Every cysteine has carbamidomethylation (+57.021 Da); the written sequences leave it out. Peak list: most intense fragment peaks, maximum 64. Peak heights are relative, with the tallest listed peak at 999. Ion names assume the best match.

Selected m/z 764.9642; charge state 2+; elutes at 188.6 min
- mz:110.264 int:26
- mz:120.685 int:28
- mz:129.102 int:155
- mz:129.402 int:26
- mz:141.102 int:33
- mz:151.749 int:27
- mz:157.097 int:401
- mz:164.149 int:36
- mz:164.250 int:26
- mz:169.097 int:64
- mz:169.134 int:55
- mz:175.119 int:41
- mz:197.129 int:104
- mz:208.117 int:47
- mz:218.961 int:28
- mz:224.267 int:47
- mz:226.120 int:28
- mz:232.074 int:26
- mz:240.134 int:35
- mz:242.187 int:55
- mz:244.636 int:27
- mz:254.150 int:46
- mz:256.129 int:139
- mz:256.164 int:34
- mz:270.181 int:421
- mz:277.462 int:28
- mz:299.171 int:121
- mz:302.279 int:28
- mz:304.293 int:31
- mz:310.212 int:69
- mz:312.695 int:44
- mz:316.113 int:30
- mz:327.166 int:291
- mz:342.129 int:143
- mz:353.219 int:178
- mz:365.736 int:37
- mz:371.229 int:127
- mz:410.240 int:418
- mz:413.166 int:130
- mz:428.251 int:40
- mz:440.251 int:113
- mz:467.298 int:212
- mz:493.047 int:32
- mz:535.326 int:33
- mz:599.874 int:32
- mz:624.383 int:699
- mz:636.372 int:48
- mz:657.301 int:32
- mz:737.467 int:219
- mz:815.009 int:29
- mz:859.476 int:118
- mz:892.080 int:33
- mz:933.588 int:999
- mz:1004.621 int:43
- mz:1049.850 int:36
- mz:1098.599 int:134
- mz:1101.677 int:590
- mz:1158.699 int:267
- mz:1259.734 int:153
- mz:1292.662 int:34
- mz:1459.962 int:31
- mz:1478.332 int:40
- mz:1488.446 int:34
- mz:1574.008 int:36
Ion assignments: y1 +R (175.12), y6 (624.38), y7 +L (737.47), y9 +PV (933.59), y9++ (467.30), y10 +A (1004.62), y11 +P (1101.68), y12 +G (1158.70), b1 +[Carbamyl]-I (157.10), b2 +I (270.18), b3 +T (371.23), b4 +G (428.25), b3-H2O (353.22), b4-H2O (410.24), a1 (129.10), a2 (242.19), internal PA-CO (141.10), internal PA (169.10), internal PV-CO (169.13), internal PV (197.13), internal GPA (226.12), internal PAA (240.13), internal TGP (256.13), internal AAL (256.16), internal PVL (310.21), internal TGPA (327.17)
Peptide candidates: {"[Carbamyl]-IITGPAPVLPPAALR": "confident"}
Modified residues: carbamylation on the N-terminus
Chemical formula: C71H121N19O18
Calculated monoisotopic mass: 1527.9137 Da
Error: +0.1 ppm
Explained intensity: 75%
Backbone bonds with an ion: 9 of 14
Neutral mass: 1527.914 Da
Order taken from the database: P7-V8, P10-L14

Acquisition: Taxonomy: Homo sapiens. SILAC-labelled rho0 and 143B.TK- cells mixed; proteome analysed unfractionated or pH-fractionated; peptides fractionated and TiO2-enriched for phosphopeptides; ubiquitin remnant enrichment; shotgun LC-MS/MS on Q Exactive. Sample details: material: cells; strain: 143B.TK- and its rho0 derivative (mixed); method: SILAC labelling, Q Exactive; silac mix: rho0 cells versus parental 143B.TK- cells. Protein cleavage by trypsin. Method used for fragmentation: HCD.